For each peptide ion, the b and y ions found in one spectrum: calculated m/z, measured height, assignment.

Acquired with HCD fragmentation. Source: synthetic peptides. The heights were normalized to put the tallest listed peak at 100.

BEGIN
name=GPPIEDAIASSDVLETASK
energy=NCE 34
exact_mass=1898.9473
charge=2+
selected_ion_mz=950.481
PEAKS
[147.113,12] "y1"
[155.081,81] "b2"
[234.145,15] "y2"
[252.134,72] "b3"
[305.182,14] "y3"
[365.218,20] "b4"
[406.230,46] "y4"
[494.261,28] "b5"
[535.272,34] "y5"
[609.288,14] "b6"
[648.356,33] "y6"
[680.325,21] "b7"
[747.425,18] "y7"
[768.375,3] "y15++"
[793.409,18] "b8"
[862.452,12] "y8"
[864.446,10] "b9"
[873.444,5] "y17++"
[921.970,13] "y18++"
[949.484,20] "y9"
[1036.516,58] "y10"
[1107.553,100] "y11"
[1220.637,50] "y12"
[1291.674,34] "y13"
[1406.701,39] "y14"
[1535.744,35] "y15"
[1648.828,13] "y16"
[1745.880,45] "y17"
END

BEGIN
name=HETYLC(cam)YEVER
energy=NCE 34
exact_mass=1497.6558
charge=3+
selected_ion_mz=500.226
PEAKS
[175.119,50] "y1"
[267.109,43] "b2"
[304.162,14] "y2"
[322.656,3] "b5++"
[348.172,1] "y5++"
[368.156,25] "b3"
[403.230,56] "y3"
[484.203,1] "b7++"
[531.220,61] "b4"
[532.273,72] "y4"
[598.258,2] "b9++"
[644.304,44] "b5"
[695.336,100] "y5"
[804.334,15] "b6"
[855.367,37] "y6"
[967.398,2] "b7"
[968.451,1] "y7"
[1096.440,1] "b8"
END

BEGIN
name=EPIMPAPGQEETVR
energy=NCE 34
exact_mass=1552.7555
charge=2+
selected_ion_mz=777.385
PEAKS
[175.119,13] "y1"
[227.103,4] "b2"
[340.187,6] "b3"
[375.235,3] "y3"
[458.230,14] "y8++"
[471.227,6] "b4"
[493.749,2] "y9++"
[504.278,3] "y4"
[542.275,4] "y10++"
[633.320,2] "y5"
[761.379,3] "y6"
[818.400,7] "y7"
[915.453,42] "y8"
[986.490,8] "y9"
[1083.543,100] "y10"
[1214.583,17] "y11"
[1327.667,6] "y12"
END

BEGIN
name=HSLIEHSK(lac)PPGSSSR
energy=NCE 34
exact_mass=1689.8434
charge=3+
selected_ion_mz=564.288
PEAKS
[175.119,8] "y1"
[225.098,17] "b2"
[262.151,1] "y2"
[295.648,15] "y6++"
[338.182,5] "b3"
[344.175,50] "y7++"
[359.188,11] "b6++"
[402.704,5] "b7++"
[436.215,2] "y4"
[444.233,2] "y8++"
[451.266,6] "b4"
[493.237,7] "y5"
[502.762,8] "b8++"
[551.288,1] "b9++"
[556.278,7] "y10++"
[580.309,18] "b5"
[590.289,46] "y6"
[677.341,2] "y12++"
[687.342,100] "y7"
[717.368,7] "b6"
[733.884,3] "y13++"
[777.400,8] "y14++"
[804.400,8] "b7"
[887.458,11] "y8"
[974.490,19] "y9"
[1004.516,4] "b8"
[1111.549,4] "y10"
[1240.592,1] "y11"
END

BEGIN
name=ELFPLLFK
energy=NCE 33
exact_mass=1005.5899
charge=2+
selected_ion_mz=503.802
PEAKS
[147.113,23] "y1"
[243.134,22] "b2"
[294.181,37] "y2"
[309.205,37] "y5++"
[382.739,4] "y6++"
[407.265,32] "y3"
[520.349,21] "y4"
[617.402,100] "y5"
[764.471,35] "y6"
END

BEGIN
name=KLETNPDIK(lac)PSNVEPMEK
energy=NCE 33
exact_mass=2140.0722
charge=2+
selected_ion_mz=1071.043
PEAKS
[147.113,6] "y1"
[276.155,19] "y2"
[371.229,12] "b3"
[407.196,9] "y3"
[504.249,100] "y4"
[586.320,10] "b5"
[633.291,11] "y5"
[1030.487,38] "y9"
[1111.599,29] "b9"
[1230.604,15] "y10"
[1555.767,8] "y13"
END

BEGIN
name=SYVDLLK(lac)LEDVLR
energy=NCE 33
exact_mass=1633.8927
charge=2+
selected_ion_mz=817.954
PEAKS
[175.119,30] "y1"
[251.103,60] "b2"
[288.203,17] "y2"
[350.171,7] "b3"
[387.271,31] "y3"
[465.198,22] "b4"
[502.298,21] "y4"
[529.316,2] "y8++"
[578.282,9] "b5"
[631.341,33] "y5"
[691.366,4] "b6"
[744.425,70] "y6"
[891.482,2] "b7"
[944.541,100] "y7"
[1004.566,2] "b8"
[1057.625,75] "y8"
[1170.709,31] "y9"
[1285.736,71] "y10"
[1384.805,27] "y11"
END